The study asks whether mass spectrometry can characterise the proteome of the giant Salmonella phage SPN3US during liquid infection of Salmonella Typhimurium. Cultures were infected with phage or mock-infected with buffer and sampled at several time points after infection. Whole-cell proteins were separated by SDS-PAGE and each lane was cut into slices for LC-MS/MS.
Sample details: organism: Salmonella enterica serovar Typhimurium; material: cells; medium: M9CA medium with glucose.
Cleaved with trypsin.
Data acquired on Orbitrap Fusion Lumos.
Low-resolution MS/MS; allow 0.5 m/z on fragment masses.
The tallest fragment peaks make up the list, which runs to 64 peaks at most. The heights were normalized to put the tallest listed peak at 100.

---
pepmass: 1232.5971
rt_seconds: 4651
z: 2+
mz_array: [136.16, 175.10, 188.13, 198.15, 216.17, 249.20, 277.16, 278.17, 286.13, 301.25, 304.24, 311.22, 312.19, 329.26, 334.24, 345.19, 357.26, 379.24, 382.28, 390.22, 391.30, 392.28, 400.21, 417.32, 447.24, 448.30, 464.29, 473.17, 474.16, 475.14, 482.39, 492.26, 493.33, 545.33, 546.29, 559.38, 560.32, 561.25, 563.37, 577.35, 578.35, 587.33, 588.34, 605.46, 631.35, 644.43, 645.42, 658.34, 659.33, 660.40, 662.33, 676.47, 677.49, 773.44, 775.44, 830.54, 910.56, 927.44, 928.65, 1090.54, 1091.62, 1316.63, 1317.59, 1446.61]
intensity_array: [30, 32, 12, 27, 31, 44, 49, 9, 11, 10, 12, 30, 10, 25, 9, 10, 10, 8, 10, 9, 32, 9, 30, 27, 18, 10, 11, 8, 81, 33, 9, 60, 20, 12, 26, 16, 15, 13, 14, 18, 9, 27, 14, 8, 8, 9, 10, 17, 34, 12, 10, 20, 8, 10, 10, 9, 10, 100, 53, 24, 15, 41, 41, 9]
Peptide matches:
1. YINTIAVEDEPEYPGNLELER	0.99
Modified residues: none
Formula: C109H166N26O39
Theoretical neutral mass: 2463.1805 Da
Precursor error: -0.4 ppm
Bond coverage: 16 of 20
Observed mass: 2463.180 Da
Residues the ladder does not order: Y1-I2, E8-E10, P11-E12
Interpreted peaks:
m/z 175.10: y1
m/z 249.20: a2
m/z 277.16: b2
m/z 286.13: y2-H2O
m/z 304.24: y2
m/z 391.30: b3
m/z 392.28: b3 M+1
m/z 400.21: y3-NH3
m/z 417.32: y3
m/z 464.29: a4
m/z 474.16: b4-H2O
m/z 475.14: b4-H2O M+1
m/z 492.26: b4
m/z 493.33: b4 M+1
m/z 546.29: y4
m/z 577.35: a5
m/z 587.33: b5-H2O
m/z 605.46: b5
m/z 658.34: b6-H2O
m/z 659.33: y5
m/z 660.40: y5 M+1
m/z 676.47: b6
m/z 677.49: b6 M+1
m/z 773.44: y6
m/z 775.44: b7
m/z 830.54: y7
m/z 910.56: y8-NH3
m/z 927.44: y8
m/z 1090.54: y9
m/z 1091.62: y9 M+1
m/z 1316.63: y11
m/z 1317.59: y11 M+1